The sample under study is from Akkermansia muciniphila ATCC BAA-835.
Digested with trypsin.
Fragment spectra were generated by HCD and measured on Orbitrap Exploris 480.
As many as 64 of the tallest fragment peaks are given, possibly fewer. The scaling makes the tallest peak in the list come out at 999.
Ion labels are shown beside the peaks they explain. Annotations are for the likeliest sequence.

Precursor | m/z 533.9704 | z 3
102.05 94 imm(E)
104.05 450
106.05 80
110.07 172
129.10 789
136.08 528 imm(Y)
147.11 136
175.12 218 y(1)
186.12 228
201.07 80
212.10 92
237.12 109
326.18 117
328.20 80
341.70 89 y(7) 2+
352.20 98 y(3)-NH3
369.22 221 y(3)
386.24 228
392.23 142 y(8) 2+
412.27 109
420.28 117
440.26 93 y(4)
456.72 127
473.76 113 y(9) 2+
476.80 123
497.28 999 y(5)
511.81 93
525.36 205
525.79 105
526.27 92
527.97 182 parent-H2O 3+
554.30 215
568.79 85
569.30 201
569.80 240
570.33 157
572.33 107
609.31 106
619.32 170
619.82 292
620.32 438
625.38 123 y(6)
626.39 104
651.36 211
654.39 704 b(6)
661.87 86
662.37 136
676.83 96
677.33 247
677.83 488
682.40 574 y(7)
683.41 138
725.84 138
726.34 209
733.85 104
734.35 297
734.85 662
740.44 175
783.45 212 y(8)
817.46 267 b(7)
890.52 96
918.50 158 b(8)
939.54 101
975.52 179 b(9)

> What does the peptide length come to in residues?
Its length is 15 residues.

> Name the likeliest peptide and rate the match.
  RLAAIEYTGKGAPPR - 0.99

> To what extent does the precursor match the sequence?
m/z calculated: 533.9704. Resulting error: +0.1 ppm.

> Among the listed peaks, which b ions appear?
b6, b7, b8 and b9.